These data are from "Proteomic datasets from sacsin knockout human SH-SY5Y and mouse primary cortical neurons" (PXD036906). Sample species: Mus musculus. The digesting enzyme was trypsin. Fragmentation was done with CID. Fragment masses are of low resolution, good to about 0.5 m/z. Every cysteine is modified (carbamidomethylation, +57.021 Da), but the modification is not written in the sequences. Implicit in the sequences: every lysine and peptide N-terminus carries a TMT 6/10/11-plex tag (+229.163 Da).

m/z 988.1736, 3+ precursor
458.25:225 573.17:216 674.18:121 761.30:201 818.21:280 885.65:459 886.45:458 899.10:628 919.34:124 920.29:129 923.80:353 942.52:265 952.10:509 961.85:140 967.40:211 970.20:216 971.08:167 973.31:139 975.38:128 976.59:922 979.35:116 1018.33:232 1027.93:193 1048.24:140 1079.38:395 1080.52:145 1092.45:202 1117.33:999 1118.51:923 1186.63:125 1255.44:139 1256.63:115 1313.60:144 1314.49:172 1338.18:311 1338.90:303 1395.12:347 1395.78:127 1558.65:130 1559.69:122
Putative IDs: {"AESIDCIVPVTENLLCTGSTDGIIR": "90%"}
Modifications: only the fixed ones
Elemental formula: C122[13C]4H213N32[15N]O44S2
Monoisotopic mass: 2961.4990 Da
Mass error: -0.0 ppm
Explained intensity: 47%
Bonds covered: 13 of 24
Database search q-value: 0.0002
Protein's organism: Mus musculus
Residues whose order the peaks leave open: A1-I7, P9-V10, T11-L14, G22-I23
Assignments:
- 458.25: y4
- 573.17: y5
- 674.18: y6
- 761.30: y7
- 818.21: y8
- 885.65: b14++
- 919.34: y9
- 923.80: y17++
- 942.52: b15++
- 973.31: y18++
- 1018.33: b7
- 1079.38: y10
- 1080.52: y10 M+1
- 1092.45: b18-H2O++
- 1117.33: b8
- 1186.63: b20-H2O++
- 1313.60: b10
- 1338.18: b23++
- 1395.12: b24++